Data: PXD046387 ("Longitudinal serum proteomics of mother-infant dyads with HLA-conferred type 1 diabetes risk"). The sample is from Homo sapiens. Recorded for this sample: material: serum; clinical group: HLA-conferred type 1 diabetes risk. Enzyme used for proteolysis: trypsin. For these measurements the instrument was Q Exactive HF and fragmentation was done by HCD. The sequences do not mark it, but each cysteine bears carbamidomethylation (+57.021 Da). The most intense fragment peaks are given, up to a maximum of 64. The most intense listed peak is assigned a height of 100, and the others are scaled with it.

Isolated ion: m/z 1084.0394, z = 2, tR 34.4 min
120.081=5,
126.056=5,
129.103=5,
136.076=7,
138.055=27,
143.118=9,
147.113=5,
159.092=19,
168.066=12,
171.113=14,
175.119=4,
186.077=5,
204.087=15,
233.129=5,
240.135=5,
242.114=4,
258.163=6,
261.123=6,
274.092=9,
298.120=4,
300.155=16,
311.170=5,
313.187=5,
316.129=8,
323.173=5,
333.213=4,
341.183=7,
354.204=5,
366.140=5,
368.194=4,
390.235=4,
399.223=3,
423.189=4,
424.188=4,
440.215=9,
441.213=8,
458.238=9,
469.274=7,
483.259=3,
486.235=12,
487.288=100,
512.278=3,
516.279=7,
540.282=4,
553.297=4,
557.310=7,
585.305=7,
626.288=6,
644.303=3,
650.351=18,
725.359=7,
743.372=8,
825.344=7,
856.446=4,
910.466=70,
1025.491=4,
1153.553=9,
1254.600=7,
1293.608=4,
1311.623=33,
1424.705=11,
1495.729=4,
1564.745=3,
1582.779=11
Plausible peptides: {"GLEWVSAIGTAGDPYYPGSVK": "high"}
Elemental formula: C100H147N23O31 | Calculated mass: 2166.0633 Da | Precursor error: +0.4 ppm | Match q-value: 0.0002 | Protein match: Immunoglobulin heavy variable 3-13 (IGHV3-13, P01766) | Location: 63-83 | Neutral mass: 2166.064 Da
Fragment matches:
129.103  y(1)-H2O
136.076  immonium Y
143.118  a(2)
147.113  y(1)
159.092  immonium W
171.113  b(2)
233.129  int PY-CO
242.114  int PGS
261.123  int PY
298.120  int EW-H2O
300.155  b(3)
316.129  int EW
333.213  y(3)
341.183  int PGSV
390.235  y(4)
424.188  int PYY
458.238  a(4)
469.274  y(5)-H2O
486.235  b(4)
487.288  y(5)
557.310  a(5)
585.305  b(5)
650.351  y(6)
725.359  b(7)-H2O
743.372  b(7)
910.466  y(8)
1025.491  y(9)
1153.553  y(11)
1254.600  y(12)
1293.608  y(13)-H2O
1311.623  y(13)
1424.705  y(14)
1495.729  y(15)
1582.779  y(16)